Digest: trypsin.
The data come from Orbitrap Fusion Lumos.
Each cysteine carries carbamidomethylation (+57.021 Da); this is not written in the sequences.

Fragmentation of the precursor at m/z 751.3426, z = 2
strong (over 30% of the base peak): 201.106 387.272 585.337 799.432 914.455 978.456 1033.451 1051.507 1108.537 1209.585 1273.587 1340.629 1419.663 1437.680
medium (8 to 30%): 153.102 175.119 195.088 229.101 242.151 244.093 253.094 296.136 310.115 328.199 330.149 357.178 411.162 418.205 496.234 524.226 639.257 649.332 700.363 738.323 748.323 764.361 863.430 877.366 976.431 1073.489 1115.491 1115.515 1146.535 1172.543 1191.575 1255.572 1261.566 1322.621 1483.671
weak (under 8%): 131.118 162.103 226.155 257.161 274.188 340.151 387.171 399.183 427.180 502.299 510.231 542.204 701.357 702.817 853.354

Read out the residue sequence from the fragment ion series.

A precursor at m/z 751.3426 with charge 2+ means a neutral mass of 1500.671 Da.

y ions read from the C-terminal end; the starting point is water plus a proton (19.018):
y1 175.119: +156.101 = R
y2 274.188: +99.069 = V
y3 387.272: +113.084 = L/I
y4 502.299: +115.027 = D
y5 649.332: +147.033 = M(+15.99)
y6 764.361: +115.029 = D
y7 863.430: +99.069 = V
y8 978.456: +115.026 = D
y9 1115.515: +137.059 = H
y10 1172.543: +57.028 = G
y11 1273.587: +101.044 = T
Going from the last y ion to the whole peptide (MH+): 228.09 = a gap that may be M + P, or N + N (this step gives no order)

Reading from the N-terminal end, the b series starts at a proton (1.007):
b2 229.101: +228.094 = a gap that may be D + L/I, or E + V, or M + P, or N + N (this step gives no order)
b3 330.149: +101.048 = T
b4 387.171: +57.022 = G
b5 524.226: +137.055 = H
b6 639.257: +115.031 = D
b7 738.323: +99.066 = V
b8 853.354: +115.031 = D

So far the sequence reads [gap 228.094]TGHDVDM(+15.99)DLVR, with masses in place of the unread parts. I and L are not distinguished.

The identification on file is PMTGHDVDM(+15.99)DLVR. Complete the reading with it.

PM accounts for the 228.094 gap (calc. 228.093).
Peptide mass: 1500.670 Da (calculated).

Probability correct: 99%
Matched peaks: 914.455 y8-CH4SO | 1209.585 y11-CH4SO | 1108.537 y10-CH4SO | 799.432 y7-CH4SO | 585.337 y5-CH4SO | 387.272 y3 | 1340.629 y12-CH4SO | 201.106 a2 | 978.456 y8 | 1273.587 y11 | 700.363 y6-CH4SO | 175.119 y1 | 229.101 b2 | 1172.543 y10 | 1115.515 y9 | 863.430 y7 | 639.257 b6 | 496.234 a5 | 411.162 TGHD internal | 764.361 y6 | 649.332 y5 | 524.226 b5 | 330.149 b3 | 738.323 b7 | 296.136 TGH internal | 1255.572 y11-H2O | 310.115 GHD internal | 702.817 y12^2 | 502.299 y4 | 853.354 b8 | 257.161 y2-NH3 | 387.171 b4 | 274.188 y2 | 427.180 b8^2